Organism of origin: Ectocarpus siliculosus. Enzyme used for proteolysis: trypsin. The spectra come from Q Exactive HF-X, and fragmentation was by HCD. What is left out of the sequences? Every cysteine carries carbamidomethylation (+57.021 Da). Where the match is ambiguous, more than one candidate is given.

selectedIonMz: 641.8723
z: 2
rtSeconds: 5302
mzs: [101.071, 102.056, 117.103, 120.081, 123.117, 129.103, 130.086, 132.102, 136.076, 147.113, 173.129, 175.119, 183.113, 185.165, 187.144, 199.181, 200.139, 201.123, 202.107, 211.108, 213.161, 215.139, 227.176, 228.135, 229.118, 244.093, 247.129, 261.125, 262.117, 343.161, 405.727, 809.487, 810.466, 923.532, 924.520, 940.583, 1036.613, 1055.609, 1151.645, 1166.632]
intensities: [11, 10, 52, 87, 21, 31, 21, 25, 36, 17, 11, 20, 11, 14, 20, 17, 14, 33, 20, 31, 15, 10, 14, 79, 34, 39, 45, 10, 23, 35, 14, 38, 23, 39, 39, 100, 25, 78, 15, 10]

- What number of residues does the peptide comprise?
  A total of 11 residues.

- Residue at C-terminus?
  Leucine or isoleucine, written L/I.

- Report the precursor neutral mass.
  Evaluating 2 × (m/z − 1.00728) gives 1281.730 Da.

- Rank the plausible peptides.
  - VQDPTRLLLDL (99%)

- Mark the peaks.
  y1+ = 132.102, y2+ = 247.129, y8+ = 940.583, y9+ = 1055.609, b2+ = 228.135, b3+ = 343.161, b7++ = 405.727, b8+ = 923.532, b9+ = 1036.613, b10+ = 1151.645, y2-H2O+ = 229.118, y10-NH3+ = 1166.632, b2-NH3+ = 211.108, a2+ = 200.139, internal-LL-CO = 199.181, internal-LL = 227.176, internal-QD = 244.093, imm(Q) = 101.071